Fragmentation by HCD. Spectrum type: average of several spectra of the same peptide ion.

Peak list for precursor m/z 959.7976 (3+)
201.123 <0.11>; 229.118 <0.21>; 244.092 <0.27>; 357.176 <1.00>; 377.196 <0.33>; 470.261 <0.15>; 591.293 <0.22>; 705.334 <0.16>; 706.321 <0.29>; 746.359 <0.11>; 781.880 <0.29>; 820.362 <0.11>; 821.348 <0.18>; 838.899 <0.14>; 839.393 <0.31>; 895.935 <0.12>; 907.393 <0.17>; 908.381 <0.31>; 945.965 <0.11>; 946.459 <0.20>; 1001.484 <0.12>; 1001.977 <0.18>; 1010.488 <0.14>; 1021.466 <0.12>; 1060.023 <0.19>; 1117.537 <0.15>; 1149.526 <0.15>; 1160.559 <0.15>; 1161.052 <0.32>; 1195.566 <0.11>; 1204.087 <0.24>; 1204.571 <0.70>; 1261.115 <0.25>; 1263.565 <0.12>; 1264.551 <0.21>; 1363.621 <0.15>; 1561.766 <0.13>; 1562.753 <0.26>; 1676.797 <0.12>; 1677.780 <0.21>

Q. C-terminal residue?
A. R = arginine.

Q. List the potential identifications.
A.
  IDQLSSDVQTLN[+0.9840]AKVDQLSN[+0.9840]DVN[+0.9840]AMR | very high

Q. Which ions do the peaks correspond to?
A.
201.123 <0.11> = a2; 229.118 <0.21> = b2; 244.092 <0.27> = internal DQ; 357.176 <1.00> = b3; 377.196 <0.33> = y3; 470.261 <0.15> = b4; 591.293 <0.22> = y5; 705.334 <0.16> = ?; 706.321 <0.29> = y6; 746.359 <0.11> = y13++; 781.880 <0.29> = y14++; 820.362 <0.11> = ?; 821.348 <0.18> = y7; 838.899 <0.14> = ?; 839.393 <0.31> = y15++; 895.935 <0.12> = y16++; 907.393 <0.17> = ?; 908.381 <0.31> = y8; 945.965 <0.11> = ?; 946.459 <0.20> = y17++; 1001.484 <0.12> = y18-H2O++; 1001.977 <0.18> = y18-NH3++; 1010.488 <0.14> = y18++; 1021.466 <0.12> = y9; 1060.023 <0.19> = y19++; 1117.537 <0.15> = y20++; 1149.526 <0.15> = y10; 1160.559 <0.15> = ?; 1161.052 <0.32> = y21++; 1195.566 <0.11> = y22-H2O++; 1204.087 <0.24> = ?; 1204.571 <0.70> = y22++; 1261.115 <0.25> = y23++; 1263.565 <0.12> = ?; 1264.551 <0.21> = y11; 1363.621 <0.15> = y12; 1561.766 <0.13> = ?; 1562.753 <0.26> = y14; 1676.797 <0.12> = ?; 1677.780 <0.21> = y15